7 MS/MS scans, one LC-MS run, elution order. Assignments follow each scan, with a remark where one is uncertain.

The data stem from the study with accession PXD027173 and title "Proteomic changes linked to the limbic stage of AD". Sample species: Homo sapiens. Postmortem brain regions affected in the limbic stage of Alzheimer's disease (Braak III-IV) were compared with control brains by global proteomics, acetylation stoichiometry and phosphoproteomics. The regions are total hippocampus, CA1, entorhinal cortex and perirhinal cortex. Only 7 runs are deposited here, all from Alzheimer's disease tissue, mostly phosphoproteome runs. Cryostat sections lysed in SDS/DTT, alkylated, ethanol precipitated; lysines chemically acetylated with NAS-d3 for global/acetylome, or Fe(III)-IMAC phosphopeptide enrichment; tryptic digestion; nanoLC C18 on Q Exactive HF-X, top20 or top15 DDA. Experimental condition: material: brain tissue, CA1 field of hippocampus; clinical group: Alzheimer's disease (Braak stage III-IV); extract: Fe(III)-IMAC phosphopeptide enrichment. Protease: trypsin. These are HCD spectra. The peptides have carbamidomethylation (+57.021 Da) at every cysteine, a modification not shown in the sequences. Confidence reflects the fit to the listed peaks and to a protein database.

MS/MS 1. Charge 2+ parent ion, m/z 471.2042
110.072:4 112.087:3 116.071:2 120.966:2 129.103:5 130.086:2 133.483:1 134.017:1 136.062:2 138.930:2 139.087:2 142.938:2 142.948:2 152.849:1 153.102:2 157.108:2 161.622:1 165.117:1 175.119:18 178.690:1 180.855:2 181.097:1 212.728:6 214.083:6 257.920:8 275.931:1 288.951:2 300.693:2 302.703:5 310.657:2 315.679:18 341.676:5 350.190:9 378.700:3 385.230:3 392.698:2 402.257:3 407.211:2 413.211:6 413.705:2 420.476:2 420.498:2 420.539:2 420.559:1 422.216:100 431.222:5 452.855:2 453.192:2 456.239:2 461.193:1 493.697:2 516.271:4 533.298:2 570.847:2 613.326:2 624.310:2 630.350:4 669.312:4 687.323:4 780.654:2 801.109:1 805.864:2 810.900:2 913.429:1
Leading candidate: SGS(ph)PMARR
Confidence: very high
Annotation: 175.119 -> y_1, 402.257 -> y_3, 533.298 -> y_4, 630.350 -> y_5, 315.679 -> y_5++, 157.108 -> y_1-H2O, 385.230 -> y_3-NH3, 516.271 -> y_4-NH3, 613.326 -> y_5-NH3, 350.190 -> y_6-H3PO4++, 378.700 -> y_7-H3PO4++, 214.083 -> b_3-H3PO4, 669.312 -> b_7-H3PO4, 422.216 -> prec-H3PO4++, 456.239 -> int. PMAR, 112.087 -> R-NH3 immonium

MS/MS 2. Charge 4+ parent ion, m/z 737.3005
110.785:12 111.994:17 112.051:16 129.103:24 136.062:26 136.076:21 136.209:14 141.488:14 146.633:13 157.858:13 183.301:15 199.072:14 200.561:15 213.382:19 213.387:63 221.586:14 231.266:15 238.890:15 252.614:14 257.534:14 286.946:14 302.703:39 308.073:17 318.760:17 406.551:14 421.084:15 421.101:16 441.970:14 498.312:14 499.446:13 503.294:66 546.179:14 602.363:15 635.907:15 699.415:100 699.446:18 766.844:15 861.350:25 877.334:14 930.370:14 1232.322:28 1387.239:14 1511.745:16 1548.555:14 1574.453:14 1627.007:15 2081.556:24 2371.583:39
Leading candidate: KDEETEESEY(ph)DSEHENSEPVTNIR
Confidence: very low
Lower-ranked matches: KDEETEES(ph)EYDSEHENSEPVTNIR [very low]; KDEETEESEYDSEHENS(ph)EPVTNIR [very low]; KDEETEESEYDS(ph)EHENSEPVTNIR [very low]
Same sequence; the site is what is uncertain.
Annotation (best match): 503.294 -> y_4, 602.363 -> y_5, 699.415 -> y_6, 861.350 -> b_7, 930.370 -> b_8-H2O, 136.076 -> Y immonium

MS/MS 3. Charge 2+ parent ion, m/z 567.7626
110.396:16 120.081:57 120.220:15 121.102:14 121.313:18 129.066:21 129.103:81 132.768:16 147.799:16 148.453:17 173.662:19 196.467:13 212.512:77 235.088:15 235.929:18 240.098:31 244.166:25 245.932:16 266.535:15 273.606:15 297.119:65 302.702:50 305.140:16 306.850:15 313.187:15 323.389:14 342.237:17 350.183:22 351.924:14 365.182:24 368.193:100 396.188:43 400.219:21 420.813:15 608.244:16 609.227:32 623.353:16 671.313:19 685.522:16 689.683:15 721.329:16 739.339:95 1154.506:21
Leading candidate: (pyro)-QQGVLQSS(ph)PK
Confidence: very high
Annotation: 244.166 -> y_2, 739.339 -> y_6, 240.098 -> b_2, 297.119 -> b_3, 396.188 -> b_4, 129.103 -> y_1-H2O, 313.187 -> y_3-H3PO4, 400.219 -> y_4-H3PO4, 608.244 -> y_5-H2O, 609.227 -> y_5-NH3, 721.329 -> y_6-H2O, 368.193 -> a_4

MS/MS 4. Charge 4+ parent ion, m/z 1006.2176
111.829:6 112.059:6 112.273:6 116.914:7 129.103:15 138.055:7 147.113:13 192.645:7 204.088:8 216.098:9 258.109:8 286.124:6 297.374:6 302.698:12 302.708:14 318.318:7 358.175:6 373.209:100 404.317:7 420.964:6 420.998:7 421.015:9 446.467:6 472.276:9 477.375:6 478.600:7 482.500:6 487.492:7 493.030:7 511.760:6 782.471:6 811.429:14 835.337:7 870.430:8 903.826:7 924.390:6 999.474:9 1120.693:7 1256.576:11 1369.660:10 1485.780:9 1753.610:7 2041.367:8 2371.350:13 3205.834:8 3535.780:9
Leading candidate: KQQGLEDAEQELLSDDASSVSQIQSQTQS(ph)PQNVPEK
Confidence: very low
Lower-ranked matches: KQQGLEDAEQELLSDDASSVSQIQS(ph)QTQSPQNVPEK [very low]; KQQGLEDAEQELLSDDASSVSQIQSQT(ph)QSPQNVPEK [very low]
Same sequence; the site is what is uncertain.
Annotation (best match): 147.113 -> y_1, 373.209 -> y_3, 472.276 -> y_4, 811.429 -> y_7, 870.430 -> b_8, 999.474 -> b_9, 1256.576 -> b_11, 1369.660 -> b_12, 129.103 -> y_1-H2O, 358.175 -> int. QTQ

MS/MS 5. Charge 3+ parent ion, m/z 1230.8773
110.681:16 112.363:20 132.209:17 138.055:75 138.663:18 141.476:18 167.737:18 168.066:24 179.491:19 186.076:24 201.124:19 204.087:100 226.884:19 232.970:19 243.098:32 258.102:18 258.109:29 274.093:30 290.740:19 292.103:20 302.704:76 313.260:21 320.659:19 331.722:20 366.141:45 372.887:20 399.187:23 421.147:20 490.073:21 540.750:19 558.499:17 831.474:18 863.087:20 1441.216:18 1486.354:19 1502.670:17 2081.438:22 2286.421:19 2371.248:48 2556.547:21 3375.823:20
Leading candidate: none found

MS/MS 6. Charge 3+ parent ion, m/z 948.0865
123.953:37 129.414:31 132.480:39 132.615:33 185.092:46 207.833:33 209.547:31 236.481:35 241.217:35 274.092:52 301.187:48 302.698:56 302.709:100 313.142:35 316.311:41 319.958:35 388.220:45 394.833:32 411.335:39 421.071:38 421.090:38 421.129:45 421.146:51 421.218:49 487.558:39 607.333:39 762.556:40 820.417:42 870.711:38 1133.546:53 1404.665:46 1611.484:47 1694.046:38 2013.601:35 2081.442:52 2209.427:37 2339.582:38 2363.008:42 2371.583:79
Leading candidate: AYSYFASSSPPLS(ph)PSSPSESPTFSPGK
Confidence: very low
Lower-ranked matches: AYSYFASSS(ph)PPLSPSSPSESPTFSPGK [very low]; AYSY(ph)FASSSPPLSPSSPSESPTFSPGK [very low]; AY(ph)SYFASSSPPLSPSSPSESPTFSPGK [very low]
Same sequence; the site is what is uncertain.
Annotation (best match): 301.187 -> y_3, 388.220 -> y_4, 820.417 -> y_8, 1133.546 -> y_11, 1404.665 -> y_14

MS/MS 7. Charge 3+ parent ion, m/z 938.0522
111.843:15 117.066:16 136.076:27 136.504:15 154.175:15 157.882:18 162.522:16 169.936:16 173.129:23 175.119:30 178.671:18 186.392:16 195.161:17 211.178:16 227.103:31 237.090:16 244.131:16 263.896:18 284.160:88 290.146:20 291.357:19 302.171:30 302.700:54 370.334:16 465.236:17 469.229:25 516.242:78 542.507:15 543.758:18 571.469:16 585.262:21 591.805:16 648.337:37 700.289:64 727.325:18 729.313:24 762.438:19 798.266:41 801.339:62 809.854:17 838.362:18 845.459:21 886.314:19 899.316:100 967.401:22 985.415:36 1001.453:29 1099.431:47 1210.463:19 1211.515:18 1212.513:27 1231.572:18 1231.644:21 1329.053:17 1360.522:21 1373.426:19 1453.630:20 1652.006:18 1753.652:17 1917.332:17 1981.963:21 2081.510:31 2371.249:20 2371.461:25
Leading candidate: TSLYFDEEPELEMESLTDS(ph)PEDR
Confidence: very high
Annotation: 175.119 -> y_1, 290.146 -> y_2, 516.242 -> y_4, 798.266 -> y_6, 899.316 -> y_7, 1099.431 -> y_9, 302.171 -> b_3, 465.236 -> b_4, 727.325 -> b_6, 985.415 -> b_8, 1211.515 -> b_10, 1453.630 -> b_12, 585.262 -> y_5-H3PO4, 700.289 -> y_6-H3PO4, 1001.453 -> y_9-H3PO4, 1210.463 -> y_10-H2O, 284.160 -> b_3-H2O, 838.362 -> b_7-H2O, 967.401 -> b_8-H2O, 227.103 -> int. EP, 469.229 -> int. EPEL, 729.313 -> int. PELEME, 136.076 -> Y immonium